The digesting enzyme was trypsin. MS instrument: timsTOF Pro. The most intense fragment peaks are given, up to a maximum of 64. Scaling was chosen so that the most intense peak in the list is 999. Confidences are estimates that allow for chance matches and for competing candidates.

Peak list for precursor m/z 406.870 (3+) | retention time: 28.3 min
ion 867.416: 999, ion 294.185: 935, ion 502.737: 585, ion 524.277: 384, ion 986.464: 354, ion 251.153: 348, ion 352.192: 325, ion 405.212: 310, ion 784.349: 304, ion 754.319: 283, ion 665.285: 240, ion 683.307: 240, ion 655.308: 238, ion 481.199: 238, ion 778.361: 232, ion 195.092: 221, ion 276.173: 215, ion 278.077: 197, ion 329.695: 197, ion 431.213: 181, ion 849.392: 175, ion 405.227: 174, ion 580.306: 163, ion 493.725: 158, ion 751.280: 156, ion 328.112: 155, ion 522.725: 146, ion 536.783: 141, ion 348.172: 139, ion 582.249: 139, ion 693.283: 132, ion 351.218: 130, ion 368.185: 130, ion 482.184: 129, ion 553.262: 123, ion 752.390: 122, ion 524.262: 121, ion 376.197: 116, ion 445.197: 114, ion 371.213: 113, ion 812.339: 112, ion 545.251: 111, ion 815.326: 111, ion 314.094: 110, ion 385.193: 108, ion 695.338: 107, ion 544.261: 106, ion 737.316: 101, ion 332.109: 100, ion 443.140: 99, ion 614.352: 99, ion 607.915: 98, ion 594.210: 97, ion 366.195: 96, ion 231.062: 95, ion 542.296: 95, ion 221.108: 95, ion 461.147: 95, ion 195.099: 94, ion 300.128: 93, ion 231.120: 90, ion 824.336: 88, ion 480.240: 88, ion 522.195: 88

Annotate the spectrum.
  294.185 y2
  524.277 y4
  754.319 y6
  867.416 y7
  502.737 y8^2
  553.262 y9^2
  352.192 b3
  580.306 b5
  695.338 b6
  348.172 b6^2
  276.173 y2-H2O
  405.212 y3-H2O
  849.392 y7-H2O
  986.464 y8-H2O
  493.725 y8-H2O^2
  544.261 y9-H2O^2
  778.361 b7-H2O
  231.062 int. DD
  251.153 int. HL
  332.109 int. DDT

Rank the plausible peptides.
LTHLDDTEFK (99%)